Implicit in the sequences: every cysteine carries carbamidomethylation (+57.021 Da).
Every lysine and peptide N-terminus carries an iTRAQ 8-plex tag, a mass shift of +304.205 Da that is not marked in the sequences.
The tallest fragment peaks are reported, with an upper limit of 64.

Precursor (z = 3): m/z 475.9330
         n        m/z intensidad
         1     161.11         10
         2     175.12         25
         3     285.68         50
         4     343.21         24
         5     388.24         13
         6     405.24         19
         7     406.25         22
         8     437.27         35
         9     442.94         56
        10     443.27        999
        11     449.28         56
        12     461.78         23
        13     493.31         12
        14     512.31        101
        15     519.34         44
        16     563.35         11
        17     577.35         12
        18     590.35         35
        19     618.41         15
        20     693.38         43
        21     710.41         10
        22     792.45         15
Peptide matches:
#1 TLVAS(ph)ARPAR - firm
Chemical formula: C51[13C]7H105N19[15N]O19P
Precursor mass error: -2.5 ppm
Cleavages seen: 6 of 9
Assigned peaks:
ion	m/z
precursor-H3PO4+++	443.27
y5++	285.68
b2+	519.34
y1+	175.12
y3+	343.21
y9-H3PO4++	461.78
b1+	406.25
y8-H3PO4++	405.24
b3+	618.41
b9-H3PO4++	577.35
b7-H3PO4++	493.31
y7-H3PO4+	710.41

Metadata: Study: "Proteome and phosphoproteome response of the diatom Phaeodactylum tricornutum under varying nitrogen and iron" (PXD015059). The specimen is from Phaeodactylum tricornutum. Recorded for this sample: material: cells; fraction: fraction 2. Acquired on LTQ Orbitrap Velos.